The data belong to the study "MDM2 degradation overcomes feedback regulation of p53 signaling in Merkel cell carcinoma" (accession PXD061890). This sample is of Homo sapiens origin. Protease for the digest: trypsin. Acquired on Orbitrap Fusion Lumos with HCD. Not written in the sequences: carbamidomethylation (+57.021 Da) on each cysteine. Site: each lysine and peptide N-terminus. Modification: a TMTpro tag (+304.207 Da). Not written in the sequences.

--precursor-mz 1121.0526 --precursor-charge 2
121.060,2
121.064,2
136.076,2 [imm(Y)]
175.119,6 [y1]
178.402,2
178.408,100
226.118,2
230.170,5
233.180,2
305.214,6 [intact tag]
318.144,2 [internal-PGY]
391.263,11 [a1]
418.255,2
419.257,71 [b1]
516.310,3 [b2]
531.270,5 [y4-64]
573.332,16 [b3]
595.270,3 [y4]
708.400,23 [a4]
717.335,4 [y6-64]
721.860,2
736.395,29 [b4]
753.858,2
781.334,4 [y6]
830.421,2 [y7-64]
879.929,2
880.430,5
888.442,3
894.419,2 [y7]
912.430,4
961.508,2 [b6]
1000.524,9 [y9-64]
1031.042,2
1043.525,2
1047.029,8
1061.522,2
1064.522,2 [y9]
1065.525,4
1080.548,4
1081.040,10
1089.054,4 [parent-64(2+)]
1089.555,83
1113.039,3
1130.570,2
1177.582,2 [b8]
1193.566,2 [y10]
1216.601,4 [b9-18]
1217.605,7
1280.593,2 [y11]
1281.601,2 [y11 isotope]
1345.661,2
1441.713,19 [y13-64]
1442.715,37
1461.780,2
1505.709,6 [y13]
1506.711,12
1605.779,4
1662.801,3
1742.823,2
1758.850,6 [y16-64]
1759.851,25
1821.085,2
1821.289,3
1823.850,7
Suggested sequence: NPGYPQSEGLLGECM[+15.9949]IR
Estimated confidence: firm
Mods: oxidation on M15
Chemical formula: C89[13C]7H154N24[15N]2O31S2
Monoisotopic mass: 2240.0890 Da
Error: +0.7 ppm
Share of listed intensity explained: 41%
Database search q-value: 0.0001
Protein: Endophilin-A2 (SH3GL1, Q99961)
Organism: Homo sapiens
Measured neutral mass: 2240.091 Da
Order not fixed by the main ion series: P5-Q6, G9-L10, G12-E13, C14-I16